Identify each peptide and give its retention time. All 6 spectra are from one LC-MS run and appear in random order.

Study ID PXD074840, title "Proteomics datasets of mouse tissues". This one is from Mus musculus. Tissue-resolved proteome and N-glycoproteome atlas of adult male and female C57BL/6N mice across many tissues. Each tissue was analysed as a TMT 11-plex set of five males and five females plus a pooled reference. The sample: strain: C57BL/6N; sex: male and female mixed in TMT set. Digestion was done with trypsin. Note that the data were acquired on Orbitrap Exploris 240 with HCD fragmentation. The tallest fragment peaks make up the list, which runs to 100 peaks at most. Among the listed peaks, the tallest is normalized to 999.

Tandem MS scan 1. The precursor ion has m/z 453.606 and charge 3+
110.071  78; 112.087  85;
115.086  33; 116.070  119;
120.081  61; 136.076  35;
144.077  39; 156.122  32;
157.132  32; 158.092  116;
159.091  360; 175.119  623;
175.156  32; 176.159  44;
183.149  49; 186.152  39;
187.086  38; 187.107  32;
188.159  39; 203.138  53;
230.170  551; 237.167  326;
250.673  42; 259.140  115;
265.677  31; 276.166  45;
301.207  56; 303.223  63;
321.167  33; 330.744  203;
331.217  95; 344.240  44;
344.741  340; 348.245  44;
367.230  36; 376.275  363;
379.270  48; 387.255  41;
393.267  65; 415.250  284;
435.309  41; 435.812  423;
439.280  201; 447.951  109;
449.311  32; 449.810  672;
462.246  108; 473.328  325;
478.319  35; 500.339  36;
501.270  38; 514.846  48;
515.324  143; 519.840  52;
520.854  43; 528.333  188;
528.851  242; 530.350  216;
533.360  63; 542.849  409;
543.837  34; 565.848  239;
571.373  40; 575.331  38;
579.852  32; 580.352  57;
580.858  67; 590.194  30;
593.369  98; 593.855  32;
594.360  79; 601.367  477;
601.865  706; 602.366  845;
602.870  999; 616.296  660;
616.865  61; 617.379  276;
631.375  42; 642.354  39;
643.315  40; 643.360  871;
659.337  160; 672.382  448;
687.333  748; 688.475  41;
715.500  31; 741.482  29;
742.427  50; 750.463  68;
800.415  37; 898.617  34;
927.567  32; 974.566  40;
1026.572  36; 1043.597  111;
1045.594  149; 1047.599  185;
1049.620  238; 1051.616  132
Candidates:
1. [TMT6plex]-ANIDVSGPK[TMT6plex] - secure
Peak labels: 230.170 (cleaved tag); 237.167 (y2++); 265.677 (y3++); 301.207 (b1+); 376.275 (y1+); 387.255 (a2+); 415.250 (b2+); 473.328 (y2+); 500.339 (a3+); 528.333 (b3+); 530.350 (y3+); 617.379 (y4+); 643.360 (b4+); 742.427 (b5+)
Looks chimeric with: [TMT6plex]-TK[TMT6plex]PIWTR [z=3] - 175.119 (y1+); 276.166 (y2+); 462.246 (y3+); 575.331 (y4+); 672.382 (y5+); 688.475 (b2+); 898.617 (b4+)
RT (min): 35.7

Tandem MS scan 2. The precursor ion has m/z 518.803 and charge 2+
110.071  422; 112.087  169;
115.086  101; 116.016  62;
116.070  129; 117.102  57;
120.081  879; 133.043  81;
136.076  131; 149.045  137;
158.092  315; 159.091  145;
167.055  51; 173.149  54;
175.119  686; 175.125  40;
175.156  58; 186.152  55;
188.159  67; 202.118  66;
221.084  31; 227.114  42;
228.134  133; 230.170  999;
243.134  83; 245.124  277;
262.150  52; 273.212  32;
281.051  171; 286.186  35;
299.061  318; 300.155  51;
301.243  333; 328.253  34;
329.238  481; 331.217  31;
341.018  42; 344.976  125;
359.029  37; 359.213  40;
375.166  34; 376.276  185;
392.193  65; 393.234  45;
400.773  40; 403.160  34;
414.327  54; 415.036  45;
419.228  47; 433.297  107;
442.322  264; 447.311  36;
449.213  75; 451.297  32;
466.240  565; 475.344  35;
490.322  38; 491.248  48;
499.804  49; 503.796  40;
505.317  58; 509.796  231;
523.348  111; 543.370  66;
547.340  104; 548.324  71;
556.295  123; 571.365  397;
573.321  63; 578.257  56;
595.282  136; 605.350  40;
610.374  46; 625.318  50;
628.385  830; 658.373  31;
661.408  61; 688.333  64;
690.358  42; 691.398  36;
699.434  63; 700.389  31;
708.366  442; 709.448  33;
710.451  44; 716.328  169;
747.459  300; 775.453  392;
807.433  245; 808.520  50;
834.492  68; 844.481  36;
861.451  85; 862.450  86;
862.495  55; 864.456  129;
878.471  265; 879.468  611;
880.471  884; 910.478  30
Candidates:
1. [TMT6plex]-VIEGFSR - secure
Peak labels: 112.087 (immonium R-NH3); 120.081 (immonium F); 158.092 (y1-NH3+); 175.119 (y1+); 230.170 (cleaved tag); 243.134 (int. IE); 245.124 (y2-NH3+); 262.150 (y2+); 300.155 (int. IEG); 301.243 (a1+); 329.238 (b1+); 392.193 (y3-NH3+); 414.327 (a2+); 442.322 (b2+); 449.213 (y4-NH3+); 466.240 (y4+); 509.796 (prec-H2O++); 543.370 (a3+); 571.365 (b3+); 578.257 (y5-NH3+); 595.282 (y5+); 610.374 (b4-H2O+); 628.385 (b4+); 690.358 (y6-H2O+); 708.366 (y6+); 747.459 (a5+); 775.453 (b5+); 844.481 (b6-H2O+)
RT (min): 40.4

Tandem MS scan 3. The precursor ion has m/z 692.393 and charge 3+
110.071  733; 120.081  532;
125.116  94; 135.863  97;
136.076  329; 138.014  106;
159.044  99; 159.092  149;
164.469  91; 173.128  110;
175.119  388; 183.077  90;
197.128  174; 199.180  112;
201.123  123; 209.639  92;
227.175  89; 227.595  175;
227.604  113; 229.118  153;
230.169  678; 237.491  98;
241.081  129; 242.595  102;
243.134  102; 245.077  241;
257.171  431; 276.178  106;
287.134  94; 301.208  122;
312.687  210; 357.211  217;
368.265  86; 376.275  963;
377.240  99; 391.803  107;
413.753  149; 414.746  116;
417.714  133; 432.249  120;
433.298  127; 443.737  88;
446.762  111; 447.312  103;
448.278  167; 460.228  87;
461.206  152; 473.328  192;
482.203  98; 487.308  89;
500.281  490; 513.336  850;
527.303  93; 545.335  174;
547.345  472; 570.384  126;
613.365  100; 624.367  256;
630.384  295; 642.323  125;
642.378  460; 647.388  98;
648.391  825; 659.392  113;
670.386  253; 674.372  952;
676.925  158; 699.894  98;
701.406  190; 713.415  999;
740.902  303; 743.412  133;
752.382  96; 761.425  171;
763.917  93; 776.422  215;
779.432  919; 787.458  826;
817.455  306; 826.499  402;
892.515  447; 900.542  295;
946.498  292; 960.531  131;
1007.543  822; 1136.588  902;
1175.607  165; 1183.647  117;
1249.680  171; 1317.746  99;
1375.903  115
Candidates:
1. [TMT6plex]-AFVTMLDELLAEHK[TMT6plex] - secure
Peak labels: 110.071 (immonium H); 120.081 (immonium F); 173.128 (int. VT-CO); 199.180 (int. LL-CO); 201.123 (int. VT); 227.175 (int. LL); 229.118 (int. LD); 230.169 (cleaved tag); 243.134 (int. EL); 245.077 (int. DE); 257.171 (y2++); 301.208 (b1+); 312.687 (y3-H2O++); 357.211 (y4++); 376.275 (y1+); 413.753 (y5++); 448.278 (b2+); 461.206 (int. TMLD); 513.336 (y2+); 547.345 (b3+); 624.367 (y3-H2O+); 630.384 (b4-H2O+); 642.378 (y3+); 648.391 (b4+); 713.415 (y4+); 761.425 (b5-H2O+); 779.432 (b5+); 826.499 (y5+); 892.515 (b6+); 1007.543 (b7+); 1136.588 (b8+); 1183.647 (y8+); 1249.680 (b9+)
Looks chimeric with: [TMT6plex]-MALELLTQEFGIPVER [z=3] - 175.119 (y1+); 432.249 (b2+); 500.281 (y4+); 545.335 (b3+); 613.365 (y5+); 670.386 (y6+); 674.372 (b4+); 787.458 (b5+); 817.455 (y7+); 900.542 (b6+); 946.498 (y8+); 1175.607 (y10+)
RT (min): 86.8

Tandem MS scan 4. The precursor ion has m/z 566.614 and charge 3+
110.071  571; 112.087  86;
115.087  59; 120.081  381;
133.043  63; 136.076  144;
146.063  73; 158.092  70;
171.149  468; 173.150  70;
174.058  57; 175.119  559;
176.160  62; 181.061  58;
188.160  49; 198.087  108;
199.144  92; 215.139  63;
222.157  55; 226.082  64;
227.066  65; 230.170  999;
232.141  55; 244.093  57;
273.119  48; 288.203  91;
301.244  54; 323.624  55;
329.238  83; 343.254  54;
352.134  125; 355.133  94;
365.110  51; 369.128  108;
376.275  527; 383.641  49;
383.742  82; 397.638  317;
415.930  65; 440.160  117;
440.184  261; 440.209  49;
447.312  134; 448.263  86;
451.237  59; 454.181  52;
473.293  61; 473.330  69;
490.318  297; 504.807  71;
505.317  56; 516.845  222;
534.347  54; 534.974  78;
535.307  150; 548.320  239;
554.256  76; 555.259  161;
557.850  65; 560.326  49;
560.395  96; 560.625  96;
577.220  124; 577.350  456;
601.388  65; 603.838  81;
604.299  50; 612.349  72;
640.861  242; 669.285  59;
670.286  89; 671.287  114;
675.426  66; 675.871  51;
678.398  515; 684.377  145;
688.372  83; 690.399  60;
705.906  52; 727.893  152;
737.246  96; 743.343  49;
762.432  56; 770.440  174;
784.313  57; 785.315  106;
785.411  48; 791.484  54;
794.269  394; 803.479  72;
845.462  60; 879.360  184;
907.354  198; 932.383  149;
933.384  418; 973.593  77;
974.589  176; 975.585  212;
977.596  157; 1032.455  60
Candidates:
1. [Acetyl]-MEHHC[Carbamidomethyl]GLITSNK[TMT6plex] - secure
Peak labels: 110.071 (immonium H); 133.043 (immonium C(cam)); 146.063 (a1+); 174.058 (b1+); 230.170 (cleaved tag); 369.128 (b5++); 376.275 (y1+); 397.638 (b6++); 440.160 (b3+); 454.181 (b7++); 473.293 (y2-NH3+); 490.318 (y2+); 560.326 (y3-NH3+); 577.220 (b4+); 577.350 (y3+); 678.398 (y4+); 737.246 (b5+); 791.484 (y5+); 794.269 (b6+); 879.360 (a7+); 907.354 (b7+)
RT (min): 31.2

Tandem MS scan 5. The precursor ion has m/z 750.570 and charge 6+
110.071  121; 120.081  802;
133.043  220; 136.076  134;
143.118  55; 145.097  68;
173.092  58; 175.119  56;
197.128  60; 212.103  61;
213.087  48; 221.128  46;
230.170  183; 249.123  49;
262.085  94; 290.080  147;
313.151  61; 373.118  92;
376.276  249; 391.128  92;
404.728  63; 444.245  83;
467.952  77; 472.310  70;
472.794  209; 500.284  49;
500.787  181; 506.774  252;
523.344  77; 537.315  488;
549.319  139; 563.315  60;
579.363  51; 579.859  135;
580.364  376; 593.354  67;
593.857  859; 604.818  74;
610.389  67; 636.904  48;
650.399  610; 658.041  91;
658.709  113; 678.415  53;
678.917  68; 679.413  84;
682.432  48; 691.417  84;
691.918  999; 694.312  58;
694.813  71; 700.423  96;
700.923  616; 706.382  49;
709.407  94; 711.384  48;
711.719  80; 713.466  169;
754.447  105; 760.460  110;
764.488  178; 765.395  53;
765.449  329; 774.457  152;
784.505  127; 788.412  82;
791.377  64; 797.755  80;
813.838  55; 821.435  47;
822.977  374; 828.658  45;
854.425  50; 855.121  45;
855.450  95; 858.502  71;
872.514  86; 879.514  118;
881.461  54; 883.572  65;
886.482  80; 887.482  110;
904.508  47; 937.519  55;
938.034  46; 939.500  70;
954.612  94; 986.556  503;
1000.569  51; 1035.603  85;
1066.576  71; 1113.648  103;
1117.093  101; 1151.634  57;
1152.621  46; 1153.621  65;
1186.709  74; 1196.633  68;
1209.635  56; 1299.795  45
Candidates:
1. [TMT6plex]-K[TMT6plex]IEDELITFVC[Carbamidomethyl]ETASATC[Carbamidomethyl]PMVHK[TMT6plex]DGVDLAGFK[TMT6plex] - secure
Peak labels: 110.071 (immonium H); 120.081 (immonium F); 133.043 (immonium C(cam)); 145.097 (int. TA-CO); 173.092 (int. TA); 221.128 (int. TF-CO); 230.170 (cleaved tag); 249.123 (int. TF); 262.085 (int. TC[Carbamidomethyl]); 290.080 (int. C[Carbamidomethyl]E); 373.118 (int. C[Carbamidomethyl]ET-H2O); 376.276 (y1+); 391.128 (int. C[Carbamidomethyl]ET); 472.794 (b4++); 523.344 (y2+); 537.315 (b5++); 580.364 (y3+); 593.857 (b6++); 650.399 (b7++); 658.041 (y14+++); 691.918 (b8-H2O++); 700.923 (b8++); 711.384 (y15+++); 711.719 (y15+++ 13C); 754.447 (y10++); 764.488 (y5+); 765.449 (b9-H2O++); 774.457 (b9++); 797.755 (y18+++); 821.435 (y19+++); 822.977 (y11++); 855.121 (y20+++); 855.450 (y20+++ 13C); 872.514 (y12++); 879.514 (y6+); 938.034 (y13++); 986.556 (y14++); 1035.603 (y8+); 1066.576 (y15++); 1117.093 (y16++); 1152.621 (y17++); 1186.709 (b6+); 1299.795 (b7+)
RT (min): 87.5

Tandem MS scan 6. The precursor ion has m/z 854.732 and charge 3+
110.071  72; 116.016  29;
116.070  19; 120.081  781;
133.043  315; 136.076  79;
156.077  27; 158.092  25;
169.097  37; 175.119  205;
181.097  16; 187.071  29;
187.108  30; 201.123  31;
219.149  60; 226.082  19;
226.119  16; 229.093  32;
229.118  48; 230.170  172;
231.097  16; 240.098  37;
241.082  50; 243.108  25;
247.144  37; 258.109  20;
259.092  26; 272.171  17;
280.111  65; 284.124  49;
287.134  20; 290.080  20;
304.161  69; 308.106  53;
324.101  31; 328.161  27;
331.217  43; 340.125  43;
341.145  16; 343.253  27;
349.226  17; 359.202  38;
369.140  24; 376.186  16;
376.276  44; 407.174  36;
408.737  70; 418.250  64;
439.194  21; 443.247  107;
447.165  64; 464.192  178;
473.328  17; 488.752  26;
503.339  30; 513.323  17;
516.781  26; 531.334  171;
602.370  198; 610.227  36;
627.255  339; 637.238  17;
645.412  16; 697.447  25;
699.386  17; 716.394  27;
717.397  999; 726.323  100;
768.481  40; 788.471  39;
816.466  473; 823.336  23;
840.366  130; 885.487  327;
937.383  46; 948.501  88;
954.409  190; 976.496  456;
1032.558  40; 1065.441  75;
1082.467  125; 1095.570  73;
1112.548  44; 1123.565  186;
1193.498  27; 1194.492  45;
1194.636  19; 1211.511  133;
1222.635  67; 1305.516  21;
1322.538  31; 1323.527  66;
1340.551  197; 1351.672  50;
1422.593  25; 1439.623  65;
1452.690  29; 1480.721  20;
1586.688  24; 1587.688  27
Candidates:
1. [TMT6plex]-TSLADVC[Carbamidomethyl]FVEEQNNVYC[Carbamidomethyl]ER - secure
Peak labels: 120.081 (immonium F); 133.043 (immonium C(cam)); 136.076 (immonium Y); 158.092 (y1-NH3+); 175.119 (y1+); 187.071 (int. AD); 201.123 (int. SL); 219.149 (int. FV-CO); 229.093 (int. NN); 229.118 (int. VE); 230.170 (cleaved tag); 231.097 (int. EE-CO); 240.098 (int. EQ-H2O); 241.082 (int. EE-H2O); 243.108 (int. QN); 247.144 (int. FV); 258.109 (int. EQ); 259.092 (int. EE); 280.111 (int. C[Carbamidomethyl]F-CO); 287.134 (y2-NH3+); 290.080 (int. C[Carbamidomethyl]E); 304.161 (y2+); 308.106 (int. C[Carbamidomethyl]F); 324.101 (int. YC[Carbamidomethyl]); 328.161 (int. NNV); 331.217 (b1+); 376.186 (int. FVE); 407.174 (int. VC[Carbamidomethyl]F); 418.250 (b2+); 447.165 (y3-NH3+); 464.192 (y3+); 503.339 (a3+); 513.323 (b3-H2O+); 531.334 (b3+); 602.370 (b4+); 610.227 (y4-NH3+); 627.255 (y4+); 699.386 (b5-H2O+); 717.397 (b5+); 726.323 (y5+); 788.471 (a6+); 816.466 (b6+); 823.336 (y6-NH3+); 840.366 (y6+); 937.383 (y7-NH3+); 948.501 (a7+); 954.409 (y7+); 976.496 (b7+); 1065.441 (y8-NH3+); 1082.467 (y8+); 1095.570 (a8+); 1123.565 (b8+); 1193.498 (y9-H2O+); 1194.492 (y9-NH3+); 1194.636 (a9+); 1211.511 (y9+); 1222.635 (b9+); 1322.538 (y10-H2O+); 1323.527 (y10-NH3+); 1340.551 (y10+); 1351.672 (b10+); 1422.593 (y11-NH3+); 1439.623 (y11+); 1480.721 (b11+); 1586.688 (y12+); 1587.688 (y12+ 13C)
RT (min): 54.6